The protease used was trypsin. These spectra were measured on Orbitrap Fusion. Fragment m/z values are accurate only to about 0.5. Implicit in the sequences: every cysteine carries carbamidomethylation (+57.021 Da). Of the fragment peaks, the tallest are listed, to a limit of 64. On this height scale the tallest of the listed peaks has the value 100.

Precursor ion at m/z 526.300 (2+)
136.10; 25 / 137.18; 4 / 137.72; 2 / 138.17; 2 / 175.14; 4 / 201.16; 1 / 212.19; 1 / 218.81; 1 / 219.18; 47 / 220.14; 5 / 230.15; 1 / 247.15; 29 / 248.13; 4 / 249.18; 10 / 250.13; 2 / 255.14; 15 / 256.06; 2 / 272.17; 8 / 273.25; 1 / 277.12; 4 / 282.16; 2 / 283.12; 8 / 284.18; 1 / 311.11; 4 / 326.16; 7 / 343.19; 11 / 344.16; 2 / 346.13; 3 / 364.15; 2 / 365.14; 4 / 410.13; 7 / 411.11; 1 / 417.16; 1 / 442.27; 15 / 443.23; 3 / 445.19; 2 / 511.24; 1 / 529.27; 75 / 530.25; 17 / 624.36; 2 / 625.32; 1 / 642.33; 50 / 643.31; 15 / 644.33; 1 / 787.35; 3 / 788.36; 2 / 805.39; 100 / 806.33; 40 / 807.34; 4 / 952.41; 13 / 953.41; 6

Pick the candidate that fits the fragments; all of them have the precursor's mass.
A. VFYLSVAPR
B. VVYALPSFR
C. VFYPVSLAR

Result: A, VFYLSVAPR.

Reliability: 99%
Marked peaks: 136.10 = immonium Y | 175.14 = y1 | 219.18 = a2 | 247.15 = b2 | 255.14 = y2-NH3 | 272.17 = y2 | 326.16 = y3-NH3 | 343.19 = y3 | 410.13 = b3 | 411.11 = b3 M+1 | 442.27 = y4 | 443.23 = y4 M+1 | 529.27 = y5 | 530.25 = y5 M+1 | 624.36 = y6-H2O | 642.33 = y6 | 643.31 = y6 M+1 | 787.35 = y7-H2O | 805.39 = y7 | 806.33 = y7 M+1 | 952.41 = y8 | 953.41 = y8 M+1